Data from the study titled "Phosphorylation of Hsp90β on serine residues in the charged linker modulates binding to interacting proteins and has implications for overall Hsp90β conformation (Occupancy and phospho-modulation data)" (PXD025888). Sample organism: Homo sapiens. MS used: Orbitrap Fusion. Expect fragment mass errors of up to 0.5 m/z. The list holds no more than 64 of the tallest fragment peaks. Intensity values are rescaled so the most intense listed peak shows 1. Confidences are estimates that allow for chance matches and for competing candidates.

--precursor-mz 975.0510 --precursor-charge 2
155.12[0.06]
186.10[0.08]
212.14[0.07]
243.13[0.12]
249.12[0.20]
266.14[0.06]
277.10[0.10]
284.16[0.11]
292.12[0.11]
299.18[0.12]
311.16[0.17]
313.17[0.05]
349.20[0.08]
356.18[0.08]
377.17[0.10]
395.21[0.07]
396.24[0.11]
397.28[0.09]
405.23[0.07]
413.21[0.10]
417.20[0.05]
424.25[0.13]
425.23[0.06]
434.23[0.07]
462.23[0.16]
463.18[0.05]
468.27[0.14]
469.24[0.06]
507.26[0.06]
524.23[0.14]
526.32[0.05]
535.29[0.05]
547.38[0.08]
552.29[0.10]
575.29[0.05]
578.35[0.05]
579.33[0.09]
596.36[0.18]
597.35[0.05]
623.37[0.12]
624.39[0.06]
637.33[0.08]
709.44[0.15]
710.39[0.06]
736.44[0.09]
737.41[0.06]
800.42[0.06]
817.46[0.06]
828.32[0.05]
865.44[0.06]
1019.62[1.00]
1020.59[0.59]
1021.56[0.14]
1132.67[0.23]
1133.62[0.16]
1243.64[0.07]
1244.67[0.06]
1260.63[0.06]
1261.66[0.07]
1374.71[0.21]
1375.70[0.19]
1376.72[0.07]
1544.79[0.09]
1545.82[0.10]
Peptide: LYQGINQLPNVIQALEK[Label:13C(6)15N(2)]
Certainty: almost certain
Modifications: a heavy SILAC label on K17
Precursor error: +0.1 ppm
Taxon: Homo sapiens
Stretches of unproven order: L1-Y2, P9-V11
What each peak is:
1019.62 y9
1020.59 y9 iso1
1132.67 y10
1374.71 y12
249.12 a2
1375.70 y12 iso1
596.36 y5
462.23 b4
1133.62 y10 iso1
709.44 y6
468.27 y4
284.16 y2
277.10 b2
1545.82 y14 iso1
377.17 a3
397.28 y3
1544.79 y14
579.33 y5-NH3
547.38 a5
434.23 a4
1243.64 y11-NH3
405.23 b3
800.42 b7-NH3
817.46 b7
469.24 y4 iso1
710.39 y6 iso1
1260.63 y11
266.14 y2-H2O
155.12 y1
1244.67 y11-NH3 iso1
575.29 b5
578.35 y5-H2O
597.35 y5 iso1
463.18 b4 iso1